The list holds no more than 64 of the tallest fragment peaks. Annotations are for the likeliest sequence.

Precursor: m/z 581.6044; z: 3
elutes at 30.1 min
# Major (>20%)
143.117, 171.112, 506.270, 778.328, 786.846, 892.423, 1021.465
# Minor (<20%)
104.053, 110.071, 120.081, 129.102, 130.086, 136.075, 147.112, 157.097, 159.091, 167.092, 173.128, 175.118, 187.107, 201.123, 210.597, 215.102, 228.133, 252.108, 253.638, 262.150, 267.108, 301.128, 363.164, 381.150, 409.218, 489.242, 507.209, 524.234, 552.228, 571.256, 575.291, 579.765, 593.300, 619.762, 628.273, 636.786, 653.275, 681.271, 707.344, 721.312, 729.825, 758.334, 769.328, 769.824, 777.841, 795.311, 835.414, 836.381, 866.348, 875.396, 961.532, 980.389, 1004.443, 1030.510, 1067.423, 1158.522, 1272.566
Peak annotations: 175.118 y(1), 262.150 y(2), 409.218 y(3), 506.270 y(4), 253.638 y(4)++, 593.300 y(5), 707.344 y(6), 892.423 y(8), 1021.465 y(9), 1158.522 y(10), 579.765 y(10)++, 1272.566 y(11), 636.786 y(11)++, 729.825 y(12)++, 758.334 y(13)++, 786.846 y(14)++, 836.381 y(15)++, 171.112 b(2), 228.133 b(3), 489.242 y(4)-NH3, 575.291 y(5)-H2O, 875.396 y(8)-NH3, 1004.443 y(9)-NH3, 571.256 y(10)-NH3++, 628.273 y(11)-NH3++, 721.312 y(12)-NH3++, 777.841 y(14)-H2O++, 778.328 y(14)-NH3++, 143.117 a(2), 129.102 internal VG-CO, 157.097 internal VG, 252.108 internal NH, 267.108 internal HE, 301.128 internal WN, 381.150 internal NHE, 110.071 imm. H, 120.081 imm. F, 159.091 imm. W
First choice: AVGGWNHENANSPFSR
Conf.: 99%
Elemental formula: C75H107N25O24 | Calculated mass: 1741.7921 Da | Precursor error: -0.4 ppm | Share of listed intensity explained: 82% | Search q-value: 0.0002

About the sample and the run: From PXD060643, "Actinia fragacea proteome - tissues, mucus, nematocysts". Sample organism: Actinia fragacea. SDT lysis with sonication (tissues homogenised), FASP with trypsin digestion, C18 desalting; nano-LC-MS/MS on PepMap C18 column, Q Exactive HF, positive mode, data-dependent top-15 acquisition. Peptides were produced with trypsin as the protease. Instrument = Q Exactive HF.